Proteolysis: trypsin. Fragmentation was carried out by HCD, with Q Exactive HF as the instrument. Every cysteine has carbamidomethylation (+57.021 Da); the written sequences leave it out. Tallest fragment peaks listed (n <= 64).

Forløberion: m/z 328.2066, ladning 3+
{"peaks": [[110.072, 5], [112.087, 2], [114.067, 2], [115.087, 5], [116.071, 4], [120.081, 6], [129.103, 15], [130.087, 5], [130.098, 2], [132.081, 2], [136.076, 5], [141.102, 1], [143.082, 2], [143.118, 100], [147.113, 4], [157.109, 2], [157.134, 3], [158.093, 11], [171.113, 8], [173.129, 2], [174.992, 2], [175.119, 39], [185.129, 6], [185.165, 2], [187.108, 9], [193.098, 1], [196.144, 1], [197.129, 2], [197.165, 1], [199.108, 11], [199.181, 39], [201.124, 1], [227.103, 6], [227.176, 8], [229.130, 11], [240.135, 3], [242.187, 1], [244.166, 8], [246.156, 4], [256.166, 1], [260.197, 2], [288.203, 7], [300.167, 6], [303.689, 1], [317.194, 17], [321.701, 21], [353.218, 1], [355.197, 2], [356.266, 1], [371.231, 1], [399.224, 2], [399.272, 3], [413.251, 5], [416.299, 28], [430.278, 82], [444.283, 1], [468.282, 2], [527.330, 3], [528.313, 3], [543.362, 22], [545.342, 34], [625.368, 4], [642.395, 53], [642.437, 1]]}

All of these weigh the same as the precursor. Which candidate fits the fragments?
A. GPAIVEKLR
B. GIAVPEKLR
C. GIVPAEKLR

It is B, GIAVPEKLR.

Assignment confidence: secure, 99%
Labelled peaks:
- imm. R-NH3, 112.09
- a2, 143.12
- y1-H2O, 157.11
- int IA-CO, 157.13
- y1-NH3, 158.09
- b2, 171.11
- y1, 175.12
- int IA, 185.13
- int VP, 197.13
- int PE-CO, 199.11
- int PE, 227.10
- int KL, 242.19
- y2, 288.20
- y5++, 321.70
- int PEK, 355.20
- y6++, 371.23
- y3-NH3, 399.27
- y3, 416.30
- int PEKL, 468.28
- y4-H2O, 527.33
- y4-NH3, 528.31
- y4, 545.34
- y5-NH3, 625.37
- y5, 642.40